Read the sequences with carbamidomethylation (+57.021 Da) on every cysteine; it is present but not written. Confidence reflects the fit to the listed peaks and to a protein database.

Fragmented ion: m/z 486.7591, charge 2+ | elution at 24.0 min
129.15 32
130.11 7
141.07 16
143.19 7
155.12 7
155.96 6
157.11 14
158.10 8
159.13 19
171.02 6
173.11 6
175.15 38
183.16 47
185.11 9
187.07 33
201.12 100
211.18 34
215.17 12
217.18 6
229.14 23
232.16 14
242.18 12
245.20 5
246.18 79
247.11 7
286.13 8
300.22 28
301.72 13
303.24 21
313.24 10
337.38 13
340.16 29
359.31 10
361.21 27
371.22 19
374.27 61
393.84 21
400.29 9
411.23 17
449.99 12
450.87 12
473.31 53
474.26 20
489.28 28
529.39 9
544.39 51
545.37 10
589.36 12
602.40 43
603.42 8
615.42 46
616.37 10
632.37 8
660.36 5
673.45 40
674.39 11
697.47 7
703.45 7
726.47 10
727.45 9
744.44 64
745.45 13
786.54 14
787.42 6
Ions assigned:
  175.15 y1 +R
  232.16 y2 +G
  303.24 y3 +A
  374.27 y4 +A
  473.31 y5 +V
  544.39 y6 +A
  615.42 y7 +A
  744.44 y8 +E
  229.14 b2 +EV
  157.11 y1-H2O
  215.17 y2-NH3
  726.47 y8-H2O
  211.18 b2-H2O
  340.16 b3-H2O
  411.23 b4-H2O
  201.12 a2
  474.26 y5 isotope
  545.37 y6 isotope
  616.37 y7 isotope
  745.45 y8 isotope
Putative IDs:
1. EVEAAVAAGR (99%)
Modified residues: none
Theoretical neutral mass: 971.5036 Da
Explained intensity: 48%
Bonds covered: 8 of 9
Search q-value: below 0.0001
Observed mass: 971.504 Da

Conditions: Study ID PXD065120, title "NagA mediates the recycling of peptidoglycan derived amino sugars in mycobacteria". The biological source of the sample is Mycolicibacterium smegmatis. Sample conditions: material: whole cells; medium: Middlebrook 7H9; time: mid-exponential phase (OD600 0.8); genotype: wild type. The enzyme used for digestion was trypsin. Mass spectrometer: Orbitrap Fusion. Fragments were measured at unit resolution, so match them within 0.5 m/z.